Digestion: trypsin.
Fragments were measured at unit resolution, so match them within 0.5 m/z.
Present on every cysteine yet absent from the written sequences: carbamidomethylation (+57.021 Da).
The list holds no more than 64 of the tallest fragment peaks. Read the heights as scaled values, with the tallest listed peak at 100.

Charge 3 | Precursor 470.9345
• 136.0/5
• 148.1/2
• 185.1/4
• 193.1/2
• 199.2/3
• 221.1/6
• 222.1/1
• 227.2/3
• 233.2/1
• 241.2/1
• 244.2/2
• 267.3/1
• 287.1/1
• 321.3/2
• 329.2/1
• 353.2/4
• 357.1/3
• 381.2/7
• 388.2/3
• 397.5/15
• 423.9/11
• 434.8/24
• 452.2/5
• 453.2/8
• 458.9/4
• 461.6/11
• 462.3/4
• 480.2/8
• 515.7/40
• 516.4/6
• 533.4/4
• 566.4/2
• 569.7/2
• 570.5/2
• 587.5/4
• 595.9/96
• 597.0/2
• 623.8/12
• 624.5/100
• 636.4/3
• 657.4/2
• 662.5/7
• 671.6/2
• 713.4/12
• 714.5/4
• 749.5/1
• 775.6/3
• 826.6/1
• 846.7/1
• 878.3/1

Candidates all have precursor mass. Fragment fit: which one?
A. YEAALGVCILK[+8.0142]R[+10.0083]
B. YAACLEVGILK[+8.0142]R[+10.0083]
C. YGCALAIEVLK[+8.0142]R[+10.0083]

YGCALAIEVLK[+8.0142]R[+10.0083], listed as C. Count of matched b and y ions: 4 for A, 4 for B and 20 for C.

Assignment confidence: firm, 99%
Marked peaks:
ion	m/z
y(1)	185.1
b(2)	221.1
y(2)	321.3
a(3)	353.2
b(3)	381.2
y(6)^2	388.2
y(10)^3	397.5
y(7)^2	423.9
b(4)	452.2
y(9)^2	515.7
y(4)	533.4
y(10)^2	595.9
y(11)^2	624.5
b(6)	636.4
y(5)	662.5
y(6)	775.6